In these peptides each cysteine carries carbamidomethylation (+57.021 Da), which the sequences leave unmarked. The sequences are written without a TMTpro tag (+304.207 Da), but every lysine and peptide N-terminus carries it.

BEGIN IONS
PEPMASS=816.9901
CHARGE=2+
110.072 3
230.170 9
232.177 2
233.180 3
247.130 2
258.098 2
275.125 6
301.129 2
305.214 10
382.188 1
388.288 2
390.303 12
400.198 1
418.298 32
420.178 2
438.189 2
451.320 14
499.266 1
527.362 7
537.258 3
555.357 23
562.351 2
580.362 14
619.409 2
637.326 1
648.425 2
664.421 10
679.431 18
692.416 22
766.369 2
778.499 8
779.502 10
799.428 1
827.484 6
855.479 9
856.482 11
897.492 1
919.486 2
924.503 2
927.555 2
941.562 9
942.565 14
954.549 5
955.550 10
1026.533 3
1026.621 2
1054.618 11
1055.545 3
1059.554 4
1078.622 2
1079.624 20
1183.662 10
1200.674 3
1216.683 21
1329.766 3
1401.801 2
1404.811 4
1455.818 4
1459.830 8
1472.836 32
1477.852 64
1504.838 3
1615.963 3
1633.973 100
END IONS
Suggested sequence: IHHYVVEK 99%
Elemental formula: C64[13C]14H123N15[15N]4O18
Matched intensity: 35%
Backbone bonds with an ion: 7 of 7
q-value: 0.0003
From protein: Titin (TTN, A0A9F5I8Y1)
Protein's organism: Python bivittatus
Order not shown by the fragments: none
Peaks accounted for: 110.072 imm. H, 305.214 intact tag, 390.303 a1, 400.198 internal HYV, 418.298 b1, 438.189 internal HHY, 451.320 y1, 499.266 internal HYVV, 527.362 a2, 537.258 internal HHYV, 555.357 b2, 562.351 y2-18, 580.362 y2, 664.421 a3, 679.431 y3, 692.416 b3, 778.499 y4, 827.484 a4, 855.479 b4, 941.562 y5, 954.549 b5, 1078.622 y6

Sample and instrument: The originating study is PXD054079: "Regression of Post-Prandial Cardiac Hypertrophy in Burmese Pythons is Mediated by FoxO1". Source species: Python bivittatus. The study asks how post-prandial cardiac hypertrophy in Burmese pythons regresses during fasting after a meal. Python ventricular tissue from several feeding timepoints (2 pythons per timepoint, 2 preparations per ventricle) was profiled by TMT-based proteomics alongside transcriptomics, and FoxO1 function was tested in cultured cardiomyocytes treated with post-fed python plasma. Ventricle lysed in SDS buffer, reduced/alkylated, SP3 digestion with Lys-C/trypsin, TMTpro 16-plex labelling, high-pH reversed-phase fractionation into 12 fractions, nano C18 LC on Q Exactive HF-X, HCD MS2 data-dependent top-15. The sample: material: heart ventricle tissue; mixed: pooled feeding timepoints (TMT multiplex). Digestion: trypsin. Which instrument? Q Exactive HF-X. Fragments with a clear isotope pattern were recalculated as singly charged ions.